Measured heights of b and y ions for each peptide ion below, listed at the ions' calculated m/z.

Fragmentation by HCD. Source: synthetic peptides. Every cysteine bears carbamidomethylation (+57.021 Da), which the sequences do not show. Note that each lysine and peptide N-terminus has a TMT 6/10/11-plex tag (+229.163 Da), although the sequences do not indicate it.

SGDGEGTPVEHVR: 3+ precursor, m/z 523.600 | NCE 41
175.1190 33 y1
206.1268 4 y3^2
274.1874 11 y2
317.2022 8 b1
320.1823 4 y5^2
368.7086 21 y6^2
374.2237 10 b2
411.2463 40 y3
489.2506 74 b3
540.2889 65 y4
546.2721 78 b4
639.3573 53 y5
675.3147 57 b5
732.3362 66 b6
736.4100 100 y6
833.3839 11 b7
837.4577 1 y7
894.4792 5 y8

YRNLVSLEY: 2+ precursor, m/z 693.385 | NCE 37
182.0812 32 y1
311.1237 4 y2
388.7345 28 b4^2
393.2336 5 b1
438.2687 33 b5^2
481.7847 100 b6^2
538.3267 33 b7^2
549.3347 6 b2
602.8480 51 b8^2
663.3776 6 b3
776.4617 10 b4
875.5300 10 b5
962.5621 22 b6
1075.6461 7 b7
1204.6887 5 b8

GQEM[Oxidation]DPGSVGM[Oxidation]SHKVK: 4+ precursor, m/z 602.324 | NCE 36
287.1917 6 b1
323.8918 4 y4^3
352.9025 3 y5^3
376.2757 21 y1
401.9143 3 y6^3
415.2502 32 b2
416.8047 22 y3^2
420.9215 11 y7^3
453.9443 12 y8^3
475.3441 15 y2
482.9550 7 y9^3
485.3341 22 y4^2
501.9621 4 y10^3
528.8502 35 y5^2
534.3130 58 y11^3
544.2928 57 b3
572.6553 2 y12^3
630.8785 72 y7^2
680.4128 25 y8^2
691.3282 15 b4
723.9288 22 y9^2
752.4395 29 y10^2
800.9659 43 y11^2
806.3552 100 b5
832.6021 4 y3
858.4794 6 y12^2
960.4294 7 b7
966.4714 4 b14^2
1047.4614 11 b8

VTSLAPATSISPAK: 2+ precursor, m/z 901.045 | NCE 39
329.2386 49 b1
376.2757 45 y1
430.2863 29 b2
447.3128 6 y2
517.3184 73 b3
544.3656 100 y3
630.4024 83 b4
631.3976 77 y4
701.4395 92 b5
744.4817 10 y5
798.4922 2 b6
831.5137 13 y6
869.5294 7 b7
932.5614 10 y7
970.5771 5 b8
1003.5985 4 y8
1057.6091 6 b9
1100.6512 46 y9
1170.6931 4 b10
1171.6884 14 y10
1257.7252 5 b11
1284.7725 1 y11
1371.8044 1 y12
1472.8522 4 y13

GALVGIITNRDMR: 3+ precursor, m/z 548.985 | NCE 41
175.1190 31 y1
287.1917 5 b1
306.1594 100 y2
358.2288 17 b2
421.1864 3 y3
471.3128 28 b3
570.3813 11 b4
612.8849 5 b10^2
627.4027 42 b5
670.3984 26 b11^2
679.8823 1 y12^2
740.4868 12 b6
792.3781 1 y6
853.5709 2 b7
1075.5677 1 y9